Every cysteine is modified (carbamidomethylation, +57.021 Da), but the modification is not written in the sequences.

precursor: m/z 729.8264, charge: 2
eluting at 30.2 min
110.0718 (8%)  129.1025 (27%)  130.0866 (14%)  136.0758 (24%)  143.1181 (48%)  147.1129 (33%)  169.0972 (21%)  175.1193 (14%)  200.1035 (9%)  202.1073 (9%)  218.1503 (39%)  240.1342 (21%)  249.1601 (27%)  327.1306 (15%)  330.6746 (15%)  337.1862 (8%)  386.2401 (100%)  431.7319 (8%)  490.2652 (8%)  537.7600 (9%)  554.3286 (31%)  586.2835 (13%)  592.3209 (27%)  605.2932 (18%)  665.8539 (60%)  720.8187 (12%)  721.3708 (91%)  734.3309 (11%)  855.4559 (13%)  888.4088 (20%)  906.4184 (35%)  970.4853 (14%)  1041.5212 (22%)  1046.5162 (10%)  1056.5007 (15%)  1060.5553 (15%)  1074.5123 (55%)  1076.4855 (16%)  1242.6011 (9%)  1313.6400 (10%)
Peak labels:
ion	m/z
b3	327.1306
y1	175.1193
precursor-H2O(2+)	720.8187
Candidates:
1) [Gln->pyro-Glu]-QSQVEEDEERAR 60%
Observed mass: 1457.638 Da

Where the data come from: The sample was prepared from Ectocarpus siliculosus. Experimental condition: strain: Ec32; material: histones from isolated nuclei; extract: acid-extracted histones, SDS-PAGE gel band, protease digest. Proteins were proteolysed with trypsin. Fragment spectra were generated by HCD and measured on Q Exactive HF-X.